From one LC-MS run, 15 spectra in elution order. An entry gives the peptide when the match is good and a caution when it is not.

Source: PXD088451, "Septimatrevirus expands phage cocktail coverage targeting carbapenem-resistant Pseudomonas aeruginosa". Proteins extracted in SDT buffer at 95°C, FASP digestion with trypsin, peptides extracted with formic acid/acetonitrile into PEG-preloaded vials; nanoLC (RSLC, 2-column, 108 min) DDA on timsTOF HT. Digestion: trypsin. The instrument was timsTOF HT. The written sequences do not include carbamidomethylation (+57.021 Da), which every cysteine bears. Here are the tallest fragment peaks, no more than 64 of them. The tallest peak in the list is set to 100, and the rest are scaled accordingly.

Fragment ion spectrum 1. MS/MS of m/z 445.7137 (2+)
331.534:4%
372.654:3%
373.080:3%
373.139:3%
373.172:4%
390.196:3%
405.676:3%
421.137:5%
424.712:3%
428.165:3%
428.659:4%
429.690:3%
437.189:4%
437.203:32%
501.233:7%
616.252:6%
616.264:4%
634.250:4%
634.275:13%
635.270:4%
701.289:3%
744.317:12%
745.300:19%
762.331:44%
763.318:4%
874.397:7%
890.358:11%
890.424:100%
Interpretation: KQEDQDK
Confidence: 80%
Assignments:
- int QED, 373.14
- y3-NH3, 373.17
- y3, 390.20
- precursor-NH3 2+, 437.20
- b4, 501.23
- y5-H2O, 616.25
- y5, 634.28
- b6, 744.32
- y6-NH3, 745.30
- y6, 762.33
- precursor, 890.42

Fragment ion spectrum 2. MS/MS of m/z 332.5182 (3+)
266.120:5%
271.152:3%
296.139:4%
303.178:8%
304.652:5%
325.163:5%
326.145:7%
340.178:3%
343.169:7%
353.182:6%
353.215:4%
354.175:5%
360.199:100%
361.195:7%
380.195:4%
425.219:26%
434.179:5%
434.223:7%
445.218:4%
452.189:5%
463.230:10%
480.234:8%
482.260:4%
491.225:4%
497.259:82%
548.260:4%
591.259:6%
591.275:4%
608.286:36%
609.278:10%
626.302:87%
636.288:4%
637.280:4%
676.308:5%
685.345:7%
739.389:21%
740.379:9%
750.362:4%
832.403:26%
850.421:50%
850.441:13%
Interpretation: KQLEHGQR
Confidence: 95%
Assignments:
- y2, 303.18
- y5-H2O 2+, 304.65
- y3-NH3, 343.17
- b3-NH3, 353.22
- y3, 360.20
- y6-H2O 2+, 361.20
- int LEH, 380.20
- y7-H2O 2+, 425.22
- y7 2+, 434.22
- int EHGQ, 452.19
- y4-NH3, 480.23
- b4-NH3, 482.26
- y4, 497.26
- y5-H2O, 608.29
- y5-NH3, 609.28
- y5, 626.30
- y6, 739.39
- y7-NH3, 850.42

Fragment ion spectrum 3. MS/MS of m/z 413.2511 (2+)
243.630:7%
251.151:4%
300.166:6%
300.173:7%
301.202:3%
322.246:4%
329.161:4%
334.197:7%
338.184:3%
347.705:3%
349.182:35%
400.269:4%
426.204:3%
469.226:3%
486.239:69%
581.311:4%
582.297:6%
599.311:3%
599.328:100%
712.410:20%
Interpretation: LILHSSR
Confidence: 90%
Assignments:
- int LH, 251.15
- y5 2+, 300.17
- b3-H2O, 322.25
- int LHS, 338.18
- y6-H2O 2+, 347.71
- y3, 349.18
- y4, 486.24
- y5-H2O, 581.31
- y5-NH3, 582.30
- y5, 599.33
- y6, 712.41

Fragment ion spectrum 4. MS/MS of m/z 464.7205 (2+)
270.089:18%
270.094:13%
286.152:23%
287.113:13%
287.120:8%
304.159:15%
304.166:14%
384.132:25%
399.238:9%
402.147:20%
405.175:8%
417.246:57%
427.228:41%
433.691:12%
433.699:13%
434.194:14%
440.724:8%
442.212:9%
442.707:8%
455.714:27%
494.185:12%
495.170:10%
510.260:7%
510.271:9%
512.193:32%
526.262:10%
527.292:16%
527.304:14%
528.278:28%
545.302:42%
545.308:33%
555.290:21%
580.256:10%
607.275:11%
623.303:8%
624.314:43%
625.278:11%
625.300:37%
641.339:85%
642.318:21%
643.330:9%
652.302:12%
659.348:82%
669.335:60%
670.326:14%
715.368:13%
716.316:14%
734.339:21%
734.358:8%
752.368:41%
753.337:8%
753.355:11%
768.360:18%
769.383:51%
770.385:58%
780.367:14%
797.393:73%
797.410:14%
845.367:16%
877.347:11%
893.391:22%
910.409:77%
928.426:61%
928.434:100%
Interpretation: no peptide assigned

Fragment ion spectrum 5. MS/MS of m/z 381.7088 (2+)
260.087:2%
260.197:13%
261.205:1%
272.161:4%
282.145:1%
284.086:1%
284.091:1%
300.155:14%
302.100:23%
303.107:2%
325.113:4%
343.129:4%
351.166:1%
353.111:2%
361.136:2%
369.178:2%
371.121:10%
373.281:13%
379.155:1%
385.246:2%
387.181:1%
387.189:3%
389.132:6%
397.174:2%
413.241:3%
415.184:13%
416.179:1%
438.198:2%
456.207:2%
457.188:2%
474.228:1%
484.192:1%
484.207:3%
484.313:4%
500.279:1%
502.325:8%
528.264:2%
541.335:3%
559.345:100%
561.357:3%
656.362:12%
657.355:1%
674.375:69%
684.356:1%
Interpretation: unidentified
Seems to contain ions of: SDGEILK, charge 2, m/z 381.21; its peaks: b3 260.09, y2 260.20, y3 373.28, b4 389.13, y4 502.33, y5 559.35, y6 674.38

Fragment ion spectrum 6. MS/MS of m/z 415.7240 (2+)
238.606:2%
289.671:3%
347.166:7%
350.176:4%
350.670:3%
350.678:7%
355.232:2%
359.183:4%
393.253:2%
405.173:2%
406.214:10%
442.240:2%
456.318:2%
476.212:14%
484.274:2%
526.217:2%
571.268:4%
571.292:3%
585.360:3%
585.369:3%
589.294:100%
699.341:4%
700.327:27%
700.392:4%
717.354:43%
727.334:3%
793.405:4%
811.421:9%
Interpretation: IQLEDGR
Confidence: 75%
Assignments:
- y4 2+, 238.61
- y3, 347.17
- y6-H2O 2+, 350.18
- y6-NH3 2+, 350.67
- b3, 355.23
- y6 2+, 359.18
- y4, 476.21
- b4, 484.27
- y5-H2O, 571.29
- y5, 589.29
- y6-H2O, 699.34
- y6-NH3, 700.33
- y6, 717.35

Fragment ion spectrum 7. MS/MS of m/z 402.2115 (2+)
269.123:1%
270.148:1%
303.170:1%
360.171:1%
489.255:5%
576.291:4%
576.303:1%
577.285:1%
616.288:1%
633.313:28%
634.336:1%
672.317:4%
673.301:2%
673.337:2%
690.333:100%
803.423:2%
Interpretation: LGGSWQR
Confidence: 90%
Assignments:
- y3, 489.26
- y4, 576.29
- y5-NH3, 616.29
- y5, 633.31
- y6-H2O, 672.32
- y6-NH3, 673.30
- y6, 690.33

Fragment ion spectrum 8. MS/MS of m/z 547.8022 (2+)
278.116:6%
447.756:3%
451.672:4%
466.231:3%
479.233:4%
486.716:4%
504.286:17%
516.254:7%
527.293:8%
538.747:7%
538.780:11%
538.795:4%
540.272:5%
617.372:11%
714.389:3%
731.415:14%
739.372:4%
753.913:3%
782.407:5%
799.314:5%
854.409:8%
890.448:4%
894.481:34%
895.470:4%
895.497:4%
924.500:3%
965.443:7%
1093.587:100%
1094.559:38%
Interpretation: SLYNLGGSKR
Confidence: 90%
Assignments:
- y5, 504.29
- precursor-H2O 2+, 538.80
- y6, 617.37
- y7-NH3, 714.39
- y7, 731.42
- y8, 894.48

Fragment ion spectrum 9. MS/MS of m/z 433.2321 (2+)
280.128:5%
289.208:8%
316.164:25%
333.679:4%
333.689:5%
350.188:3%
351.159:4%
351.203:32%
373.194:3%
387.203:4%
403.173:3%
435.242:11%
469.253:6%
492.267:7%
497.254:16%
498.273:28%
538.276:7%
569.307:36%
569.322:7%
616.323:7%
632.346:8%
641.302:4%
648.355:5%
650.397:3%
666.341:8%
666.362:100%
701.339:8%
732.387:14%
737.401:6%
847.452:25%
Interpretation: QAPAFFGK
Confidence: 98%
Assignments:
- b3-NH3, 280.13
- int PAF, 316.16
- y3, 351.20
- int APAF, 387.20
- b5-H2O, 497.25
- y4, 498.27
- y5, 569.31
- y6, 666.36
- b7-H2O, 701.34
- y7, 737.40

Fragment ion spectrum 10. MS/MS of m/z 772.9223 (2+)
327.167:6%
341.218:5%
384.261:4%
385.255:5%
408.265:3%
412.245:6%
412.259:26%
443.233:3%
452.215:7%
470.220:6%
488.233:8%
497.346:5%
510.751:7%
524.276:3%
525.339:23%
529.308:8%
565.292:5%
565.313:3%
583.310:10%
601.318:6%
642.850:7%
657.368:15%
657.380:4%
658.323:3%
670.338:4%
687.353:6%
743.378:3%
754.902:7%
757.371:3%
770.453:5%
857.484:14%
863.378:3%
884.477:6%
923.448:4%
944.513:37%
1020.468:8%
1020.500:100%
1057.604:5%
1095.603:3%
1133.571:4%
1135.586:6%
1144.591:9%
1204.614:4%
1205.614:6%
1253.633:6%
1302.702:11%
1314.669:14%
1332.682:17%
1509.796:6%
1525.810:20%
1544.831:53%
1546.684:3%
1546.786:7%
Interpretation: ELSGTLSSIQGSLPR
Confidence: 99%
Assignments:
- y3, 385.26
- b5-H2O, 470.22
- b5, 488.23
- y5, 529.31
- b6-H2O, 583.31
- b6, 601.32
- y13-H2O 2+, 642.85
- y6, 657.37
- b7-H2O, 670.34
- b8-H2O, 757.37
- y7, 770.45
- y8, 857.48
- y9, 944.51
- y10, 1057.60
- y13, 1302.70
- precursor, 1544.83
Likely also present: IVQAIPNEVESFAK, charge 2, m/z 772.92; its peaks: b3 341.22, b4 412.26, b5 525.34, y8 923.45, y9 1020.50, y11 1204.61, y12 1332.68

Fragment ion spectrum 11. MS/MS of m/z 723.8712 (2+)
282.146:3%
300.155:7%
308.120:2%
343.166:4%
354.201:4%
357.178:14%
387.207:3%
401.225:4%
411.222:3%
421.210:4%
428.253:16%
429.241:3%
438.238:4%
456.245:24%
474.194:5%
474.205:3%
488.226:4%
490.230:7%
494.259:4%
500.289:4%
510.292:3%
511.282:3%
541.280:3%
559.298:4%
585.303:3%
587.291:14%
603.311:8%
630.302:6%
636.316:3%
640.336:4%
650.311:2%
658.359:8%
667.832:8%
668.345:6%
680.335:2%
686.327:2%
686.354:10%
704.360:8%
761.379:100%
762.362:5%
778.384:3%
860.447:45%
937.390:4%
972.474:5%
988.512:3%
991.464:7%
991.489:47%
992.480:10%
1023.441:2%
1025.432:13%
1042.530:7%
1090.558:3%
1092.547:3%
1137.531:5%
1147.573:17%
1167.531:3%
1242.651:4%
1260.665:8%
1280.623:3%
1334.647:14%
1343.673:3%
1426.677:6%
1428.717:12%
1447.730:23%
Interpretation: not identified

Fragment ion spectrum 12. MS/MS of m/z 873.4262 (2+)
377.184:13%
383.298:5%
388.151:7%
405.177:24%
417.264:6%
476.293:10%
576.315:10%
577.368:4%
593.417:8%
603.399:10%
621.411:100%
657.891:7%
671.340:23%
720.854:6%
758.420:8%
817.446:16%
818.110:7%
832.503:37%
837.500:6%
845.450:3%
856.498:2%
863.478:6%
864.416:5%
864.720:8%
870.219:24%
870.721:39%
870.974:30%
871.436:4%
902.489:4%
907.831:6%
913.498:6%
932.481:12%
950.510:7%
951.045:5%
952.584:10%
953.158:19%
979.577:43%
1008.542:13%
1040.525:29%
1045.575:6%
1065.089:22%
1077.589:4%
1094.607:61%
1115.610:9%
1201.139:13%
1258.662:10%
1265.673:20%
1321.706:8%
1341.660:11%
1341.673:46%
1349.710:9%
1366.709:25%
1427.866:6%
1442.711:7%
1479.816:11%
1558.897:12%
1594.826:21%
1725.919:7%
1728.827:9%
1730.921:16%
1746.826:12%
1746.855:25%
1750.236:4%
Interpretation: no reliable match

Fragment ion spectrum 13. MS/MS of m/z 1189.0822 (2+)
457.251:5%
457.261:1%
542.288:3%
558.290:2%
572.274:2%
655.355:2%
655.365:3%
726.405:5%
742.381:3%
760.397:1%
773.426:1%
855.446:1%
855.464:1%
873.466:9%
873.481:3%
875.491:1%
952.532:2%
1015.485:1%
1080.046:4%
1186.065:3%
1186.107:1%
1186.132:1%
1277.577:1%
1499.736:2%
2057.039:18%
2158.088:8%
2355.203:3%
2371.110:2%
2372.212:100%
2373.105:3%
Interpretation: unknown

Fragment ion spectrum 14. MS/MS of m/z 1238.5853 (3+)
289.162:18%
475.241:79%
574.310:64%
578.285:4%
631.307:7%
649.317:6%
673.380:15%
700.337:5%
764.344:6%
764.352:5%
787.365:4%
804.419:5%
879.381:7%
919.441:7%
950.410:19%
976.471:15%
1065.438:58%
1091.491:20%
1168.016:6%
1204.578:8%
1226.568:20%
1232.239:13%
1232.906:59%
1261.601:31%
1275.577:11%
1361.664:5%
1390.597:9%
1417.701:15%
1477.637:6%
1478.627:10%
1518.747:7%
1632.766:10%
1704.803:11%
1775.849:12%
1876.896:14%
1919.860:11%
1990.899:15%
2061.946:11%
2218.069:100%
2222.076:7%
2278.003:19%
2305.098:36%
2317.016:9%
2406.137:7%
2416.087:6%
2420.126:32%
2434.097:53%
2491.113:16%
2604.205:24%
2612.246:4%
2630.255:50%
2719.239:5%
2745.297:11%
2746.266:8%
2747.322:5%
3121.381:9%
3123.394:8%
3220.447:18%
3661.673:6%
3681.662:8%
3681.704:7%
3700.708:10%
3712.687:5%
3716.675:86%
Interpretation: unknown

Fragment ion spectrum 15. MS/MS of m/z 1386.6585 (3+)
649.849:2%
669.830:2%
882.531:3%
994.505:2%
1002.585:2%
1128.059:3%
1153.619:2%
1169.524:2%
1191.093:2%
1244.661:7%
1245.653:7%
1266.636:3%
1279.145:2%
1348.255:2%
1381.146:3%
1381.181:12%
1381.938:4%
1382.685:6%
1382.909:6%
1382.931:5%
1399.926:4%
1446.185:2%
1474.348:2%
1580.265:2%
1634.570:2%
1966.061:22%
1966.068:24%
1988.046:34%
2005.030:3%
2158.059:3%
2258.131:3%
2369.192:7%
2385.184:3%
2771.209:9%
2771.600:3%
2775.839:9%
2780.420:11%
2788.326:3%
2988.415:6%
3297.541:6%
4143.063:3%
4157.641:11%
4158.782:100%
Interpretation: unidentified